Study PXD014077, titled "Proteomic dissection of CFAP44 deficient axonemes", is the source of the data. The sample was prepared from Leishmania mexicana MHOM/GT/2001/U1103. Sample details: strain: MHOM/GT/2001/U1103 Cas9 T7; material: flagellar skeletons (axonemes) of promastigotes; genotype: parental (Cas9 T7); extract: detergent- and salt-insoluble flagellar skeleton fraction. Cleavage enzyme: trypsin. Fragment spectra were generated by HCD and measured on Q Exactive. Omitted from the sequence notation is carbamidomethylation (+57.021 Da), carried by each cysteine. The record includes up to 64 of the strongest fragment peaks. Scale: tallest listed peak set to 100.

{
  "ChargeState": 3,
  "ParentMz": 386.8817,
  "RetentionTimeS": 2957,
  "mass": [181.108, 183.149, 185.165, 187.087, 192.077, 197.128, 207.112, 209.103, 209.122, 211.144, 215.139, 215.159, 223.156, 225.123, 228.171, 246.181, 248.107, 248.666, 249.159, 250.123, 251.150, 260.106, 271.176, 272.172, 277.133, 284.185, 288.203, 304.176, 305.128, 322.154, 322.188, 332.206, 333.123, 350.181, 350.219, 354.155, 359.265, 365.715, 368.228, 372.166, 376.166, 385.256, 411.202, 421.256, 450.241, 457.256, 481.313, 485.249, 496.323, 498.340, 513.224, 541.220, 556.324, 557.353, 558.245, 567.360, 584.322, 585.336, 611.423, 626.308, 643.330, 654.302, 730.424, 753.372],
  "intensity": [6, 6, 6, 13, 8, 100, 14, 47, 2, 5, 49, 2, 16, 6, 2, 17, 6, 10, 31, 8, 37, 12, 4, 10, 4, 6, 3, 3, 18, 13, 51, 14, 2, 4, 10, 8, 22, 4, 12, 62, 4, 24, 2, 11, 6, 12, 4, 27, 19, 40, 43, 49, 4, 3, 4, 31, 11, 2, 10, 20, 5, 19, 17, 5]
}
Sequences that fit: {"EIWYAHLVK": "near certain"}
Modified residues: none
Elemental formula: C57H83N13O13
Calculated monoisotopic mass: 1157.6233 Da
Backbone bonds with an ion: 5 of 8
What each peak is: 215.139 -> a2, 567.360 -> y5, 359.265 -> y3, 496.323 -> y4, 730.424 -> y6, 246.181 -> y2, 248.666 -> y4++, 450.241 -> y7-NH3++, 284.185 -> y5++, 225.123 -> b2-H2O, 365.715 -> y6++, 411.202 -> b3-H2O, 228.171 -> y2-H2O